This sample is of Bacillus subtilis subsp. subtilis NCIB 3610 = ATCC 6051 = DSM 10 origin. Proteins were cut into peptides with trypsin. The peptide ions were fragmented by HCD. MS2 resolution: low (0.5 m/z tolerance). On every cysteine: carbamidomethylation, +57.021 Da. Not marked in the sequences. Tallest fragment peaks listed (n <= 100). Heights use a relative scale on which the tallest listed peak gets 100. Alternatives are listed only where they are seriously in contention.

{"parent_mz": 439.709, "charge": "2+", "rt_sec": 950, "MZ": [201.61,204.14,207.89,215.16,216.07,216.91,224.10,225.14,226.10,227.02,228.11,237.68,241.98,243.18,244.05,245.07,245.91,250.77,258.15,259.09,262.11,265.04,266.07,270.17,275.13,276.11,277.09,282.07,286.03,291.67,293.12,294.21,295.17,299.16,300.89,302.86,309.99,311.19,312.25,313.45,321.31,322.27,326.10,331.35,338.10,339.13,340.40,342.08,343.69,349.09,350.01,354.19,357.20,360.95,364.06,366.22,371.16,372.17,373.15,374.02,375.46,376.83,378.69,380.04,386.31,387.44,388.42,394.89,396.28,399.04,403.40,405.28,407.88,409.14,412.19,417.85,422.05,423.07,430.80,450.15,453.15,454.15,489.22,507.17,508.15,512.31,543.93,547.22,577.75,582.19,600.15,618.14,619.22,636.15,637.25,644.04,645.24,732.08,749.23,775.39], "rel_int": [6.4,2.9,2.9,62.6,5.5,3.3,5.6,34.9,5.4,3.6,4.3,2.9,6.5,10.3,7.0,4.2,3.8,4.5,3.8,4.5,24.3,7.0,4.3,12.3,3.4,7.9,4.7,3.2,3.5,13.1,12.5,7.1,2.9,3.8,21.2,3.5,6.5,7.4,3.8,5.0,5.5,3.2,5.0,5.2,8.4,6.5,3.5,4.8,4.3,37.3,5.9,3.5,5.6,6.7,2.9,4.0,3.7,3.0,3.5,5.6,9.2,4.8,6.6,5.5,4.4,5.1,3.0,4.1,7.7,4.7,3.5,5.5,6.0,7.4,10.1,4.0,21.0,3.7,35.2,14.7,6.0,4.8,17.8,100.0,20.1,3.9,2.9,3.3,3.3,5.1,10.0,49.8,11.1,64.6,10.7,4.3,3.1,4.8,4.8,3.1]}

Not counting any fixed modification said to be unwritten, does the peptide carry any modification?
No, there is none to report.

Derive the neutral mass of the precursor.
Evaluating 2 × (m/z − 1.00728) gives 877.403 Da.

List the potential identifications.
{"ELEGTSDK": "99%"}

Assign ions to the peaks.
a(2) = 215.16, b(2)-H2O = 225.14, b(2) = 243.18, y(2) = 262.11, y(3) = 349.09, y(3) isotope = 350.01, b(3)-H2O = 354.19, y(7) 2+ = 375.46, precursor-H2O 2+ = 430.80, y(4) = 450.15, y(5)-H2O = 489.22, y(5) = 507.17, y(5) isotope = 508.15, y(6) = 636.15, y(6) isotope = 637.25

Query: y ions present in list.
y2, y3, y4, y5, y6 and y7.

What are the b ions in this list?
b2.